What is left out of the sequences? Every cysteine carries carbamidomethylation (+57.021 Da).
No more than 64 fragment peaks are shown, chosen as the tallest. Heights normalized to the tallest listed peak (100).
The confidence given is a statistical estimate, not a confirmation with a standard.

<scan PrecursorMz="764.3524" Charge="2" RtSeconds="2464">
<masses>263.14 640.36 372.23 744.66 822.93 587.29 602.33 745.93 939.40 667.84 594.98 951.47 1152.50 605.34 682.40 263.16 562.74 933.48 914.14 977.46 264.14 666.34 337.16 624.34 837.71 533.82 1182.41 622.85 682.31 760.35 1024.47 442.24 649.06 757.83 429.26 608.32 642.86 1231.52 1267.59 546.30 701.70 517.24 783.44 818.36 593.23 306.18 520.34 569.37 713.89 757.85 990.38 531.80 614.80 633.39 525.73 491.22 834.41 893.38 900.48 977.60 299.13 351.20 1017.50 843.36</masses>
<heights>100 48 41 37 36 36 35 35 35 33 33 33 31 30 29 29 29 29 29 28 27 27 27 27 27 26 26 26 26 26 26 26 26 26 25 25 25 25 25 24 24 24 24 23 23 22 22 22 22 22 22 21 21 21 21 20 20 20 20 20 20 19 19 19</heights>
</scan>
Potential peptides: not identified
Measured neutral mass: 1526.690 Da

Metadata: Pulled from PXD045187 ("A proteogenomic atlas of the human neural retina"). Organism: Homo sapiens. Retina homogenised, reduced/alkylated, in-solution digestion with trypsin, chymotrypsin or LysC+AspN; Evosep One C18 (30 samples/day), timsTOF Pro 2, positive mode dda-PASEF. Conditions of this sample: material: neural retina; clinical group: healthy (no visual impairment). The peptides result from digestion with chymotrypsin. The peptides were measured on timsTOF Pro 2. The fragment scans are low resolution (about ±0.5 m/z).